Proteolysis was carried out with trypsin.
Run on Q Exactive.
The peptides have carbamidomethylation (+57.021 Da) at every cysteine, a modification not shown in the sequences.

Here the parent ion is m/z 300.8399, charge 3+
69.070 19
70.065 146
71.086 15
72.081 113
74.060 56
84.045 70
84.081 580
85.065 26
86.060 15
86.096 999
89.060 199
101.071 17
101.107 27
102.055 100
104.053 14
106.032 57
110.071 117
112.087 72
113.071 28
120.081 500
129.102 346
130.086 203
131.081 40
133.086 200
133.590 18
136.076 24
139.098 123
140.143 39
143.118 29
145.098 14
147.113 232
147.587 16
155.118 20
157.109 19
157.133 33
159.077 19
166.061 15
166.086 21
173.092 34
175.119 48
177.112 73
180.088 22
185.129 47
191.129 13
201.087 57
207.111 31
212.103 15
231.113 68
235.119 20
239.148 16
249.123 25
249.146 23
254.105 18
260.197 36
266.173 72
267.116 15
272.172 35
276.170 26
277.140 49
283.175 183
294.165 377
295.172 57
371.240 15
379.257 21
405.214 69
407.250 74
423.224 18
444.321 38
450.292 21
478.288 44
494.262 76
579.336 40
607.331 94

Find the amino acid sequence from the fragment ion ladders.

Given a precursor m/z of 300.8399 and a charge of 3+, the neutral mass equals 899.498 Da.

Starting from water plus a proton (19.018), the y series reads from the C-terminus:
y1 147.113: +128.095 = K
y3 423.224: +276.111 = a mass that would fit E + F
y4 494.262: +71.038 = A
From the end of the y ladder to the whole peptide (MH+): 406.24 = residues not identified by this step

b series read N-terminus first; origin at a proton (1.007):
b2 294.165: +293.158 = a mass that would fit H + R
b3 407.250: +113.085 = L/I
b4 478.288: +71.038 = A
b5 607.331: +129.043 = E
Whole peptide (MH+, less water) minus the last b ion: 275.16 = a mass that would fit F + K

Given the precursor mass, the b ion at 607.331 and the y ion at 147.113 break bonds that are 147.07 apart: F

Combined: [gap 293.158]LAEFK. These steps give only the mass of each gap. I and L are not distinguished.

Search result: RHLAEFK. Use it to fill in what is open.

293.158 = RH (calculated 293.160)
The peptide's calculated mass is 899.498 Da.

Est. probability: 0.85
Annotation:
y1 147.113
y1 2+ 74.060
y3 423.224
y4 494.262
b2 294.165
b2 2+ 147.587
b3 407.250
b4 478.288
b5 607.331
y1-H2O 129.102
y1-NH3 130.086
y2-H2O 276.170
y3-H2O 405.214
y5-H2O 2+ 295.172
b2-NH3 277.140
a2 266.173
a3 379.257
a4 450.292
a5 579.336
LA-CO internal 157.133
AE-CO internal 173.092
LA internal 185.129
AE internal 201.087
immonium E-H2O 84.045
immonium K-NH3 84.081
immonium L/I 86.096
immonium K 101.107
immonium E 102.055
immonium H 110.071
immonium R-NH3 112.087
immonium F 120.081